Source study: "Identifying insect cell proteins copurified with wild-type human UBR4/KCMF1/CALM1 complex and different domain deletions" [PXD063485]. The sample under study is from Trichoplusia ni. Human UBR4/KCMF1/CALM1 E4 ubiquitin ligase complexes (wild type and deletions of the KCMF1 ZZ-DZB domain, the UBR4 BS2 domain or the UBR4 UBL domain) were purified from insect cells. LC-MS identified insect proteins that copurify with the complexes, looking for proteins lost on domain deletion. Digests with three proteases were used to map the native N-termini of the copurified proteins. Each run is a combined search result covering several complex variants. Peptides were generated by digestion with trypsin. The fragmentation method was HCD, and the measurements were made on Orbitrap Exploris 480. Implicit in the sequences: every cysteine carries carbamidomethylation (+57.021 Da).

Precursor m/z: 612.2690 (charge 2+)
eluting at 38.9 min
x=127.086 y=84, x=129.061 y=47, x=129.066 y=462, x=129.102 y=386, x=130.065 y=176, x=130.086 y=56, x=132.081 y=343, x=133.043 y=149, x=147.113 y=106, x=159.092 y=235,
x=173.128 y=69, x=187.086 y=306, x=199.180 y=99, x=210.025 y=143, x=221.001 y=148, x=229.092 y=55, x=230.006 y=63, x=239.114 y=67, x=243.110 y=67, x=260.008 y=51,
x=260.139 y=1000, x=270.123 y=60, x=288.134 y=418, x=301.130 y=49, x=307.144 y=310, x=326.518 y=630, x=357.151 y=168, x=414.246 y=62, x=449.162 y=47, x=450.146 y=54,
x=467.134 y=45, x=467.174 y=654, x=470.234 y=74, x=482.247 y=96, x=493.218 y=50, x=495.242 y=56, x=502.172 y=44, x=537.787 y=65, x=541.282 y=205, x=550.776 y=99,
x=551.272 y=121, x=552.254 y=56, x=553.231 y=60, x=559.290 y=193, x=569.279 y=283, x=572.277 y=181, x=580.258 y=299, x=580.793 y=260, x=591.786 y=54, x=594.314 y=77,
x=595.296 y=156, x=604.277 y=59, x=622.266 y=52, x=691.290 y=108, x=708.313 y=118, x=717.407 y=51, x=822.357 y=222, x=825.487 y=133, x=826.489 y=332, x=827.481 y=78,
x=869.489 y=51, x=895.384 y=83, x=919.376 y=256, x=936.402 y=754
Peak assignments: 129.10 = y1-H2O, 130.09 = y1-NH3, 133.04 = imm. C(cam), 147.11 = y1, 159.09 = imm. W, 229.09 = NN internal, 243.11 = NQ internal, 260.14 = a2, 270.12 = b2-H2O, 288.13 = b2, 301.13 = WN internal, 307.14 = y2, 357.15 = NNQ internal, 449.16 = y3-H2O, 450.15 = y3-NH3, 467.17 = y3, 470.23 = NNQI internal, 553.23 = y8-NH3 2+, 580.26 = y4, 691.29 = y5-NH3, 708.31 = y5, 822.36 = y6, 919.38 = y7-NH3, 936.40 = y7
Shortlist:
  TWNNQICCK (99%)
Elemental formula: C50H78N16O16S2
Calculated monoisotopic mass: 1222.5223 Da
Bonds covered: 7 of 8
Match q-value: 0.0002
Source protein: Host cell factor 1 (LOC113499867, A0A7E5W6G8)
Position in protein: 336-344
Taxon: Trichoplusia ni
Precursor neutral mass: 1222.523 Da
Residues whose order the peaks leave open: T1-W2